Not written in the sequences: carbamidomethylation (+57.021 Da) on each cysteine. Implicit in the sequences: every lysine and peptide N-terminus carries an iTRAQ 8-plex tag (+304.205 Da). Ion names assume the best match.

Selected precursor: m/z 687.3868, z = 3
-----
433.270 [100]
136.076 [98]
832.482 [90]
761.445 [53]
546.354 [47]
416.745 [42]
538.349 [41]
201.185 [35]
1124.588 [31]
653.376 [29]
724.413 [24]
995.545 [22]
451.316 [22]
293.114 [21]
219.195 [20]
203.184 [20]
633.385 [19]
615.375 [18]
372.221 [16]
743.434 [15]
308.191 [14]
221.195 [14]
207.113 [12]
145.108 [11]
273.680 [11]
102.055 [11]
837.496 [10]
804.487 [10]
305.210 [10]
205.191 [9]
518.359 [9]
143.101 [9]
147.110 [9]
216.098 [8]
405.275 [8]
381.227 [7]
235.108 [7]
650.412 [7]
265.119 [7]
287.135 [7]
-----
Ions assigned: E immonium = 102.055, Y immonium = 136.076, AY-CO internal = 207.113, SQ internal = 216.098, AY internal = 235.108, YE-CO internal = 265.119, SQA internal = 287.135, YE internal = 293.114, intact tag = 305.210, a1 = 405.275, b1 = 433.270, y1 = 451.316, a2 = 518.359, y2 = 538.349, b2 = 546.354, b3-H2O = 615.375, b3 = 633.385, y3 = 653.376, y4 = 724.413, b4-H2O = 743.434, b4 = 761.445, a5 = 804.487, b5 = 832.482, y5 = 837.496, b6 = 995.545, b7 = 1124.588
Peptide matches:
#1 QISQAYEVLADSK (almost certain, 99%)
Modifications: only the fixed ones; Molecular formula: C77[13C]14H150N22[15N]2O29; Mass error: -1.2 ppm; Share of listed intensity explained: 76%; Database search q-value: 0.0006; Measured neutral mass: 2059.139 Da; Order not shown by the fragments: none

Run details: The sample was prepared from Rattus rattus. The sample: material: INS-1E insulinoma cells; strain: INS-1E. The peptides result from digestion with trypsin. Instrument: LTQ Orbitrap Velos; fragmentation: HCD.